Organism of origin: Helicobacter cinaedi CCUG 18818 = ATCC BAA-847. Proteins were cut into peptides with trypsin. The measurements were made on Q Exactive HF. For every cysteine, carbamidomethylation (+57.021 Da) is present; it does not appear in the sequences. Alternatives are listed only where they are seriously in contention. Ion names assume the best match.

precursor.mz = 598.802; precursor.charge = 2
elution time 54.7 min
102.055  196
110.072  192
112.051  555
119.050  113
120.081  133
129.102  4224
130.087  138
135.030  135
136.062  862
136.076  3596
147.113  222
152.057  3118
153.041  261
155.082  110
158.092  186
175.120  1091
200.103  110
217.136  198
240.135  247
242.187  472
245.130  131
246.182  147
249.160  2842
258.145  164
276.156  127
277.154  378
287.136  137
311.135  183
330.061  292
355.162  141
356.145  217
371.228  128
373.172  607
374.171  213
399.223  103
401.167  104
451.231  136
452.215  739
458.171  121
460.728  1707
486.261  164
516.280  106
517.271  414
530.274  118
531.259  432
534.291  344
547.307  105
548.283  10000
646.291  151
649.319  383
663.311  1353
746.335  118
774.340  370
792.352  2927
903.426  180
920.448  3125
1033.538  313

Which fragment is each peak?
- immonium E, 102.055
- immonium F, 120.081
- immonium Y, 136.076
- y1-NH3, 158.092
- y1, 175.120
- internal-PF-CO, 217.136
- internal-KE-H2O, 240.135
- internal-LK, 242.187
- internal-PF, 245.130
- a2, 249.160
- internal-KE, 258.145
- b2, 277.154
- y2-NH3, 287.136
- internal-KED-H2O, 355.162
- internal-LKE, 371.228
- internal-KED, 373.172
- internal-PFE, 374.171
- y3, 451.231
- y7-NH3++, 452.215
- y7++, 460.728
- b4-H2O, 516.280
- y8++, 517.271
- y4-H2O, 530.274
- y4-NH3, 531.259
- b4, 534.291
- y4, 548.283
- b5, 649.319
- y5, 663.311
- y6-H2O, 774.340
- y6, 792.352
- y7-NH3, 903.426
- y7, 920.448
- y8, 1033.538

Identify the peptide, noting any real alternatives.
YLKEDPFER 0.99

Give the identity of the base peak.
It is y4 at m/z 548.283: the last 4 residues (PFER), charge 1+.

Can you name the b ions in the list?
b2, b4 and b5.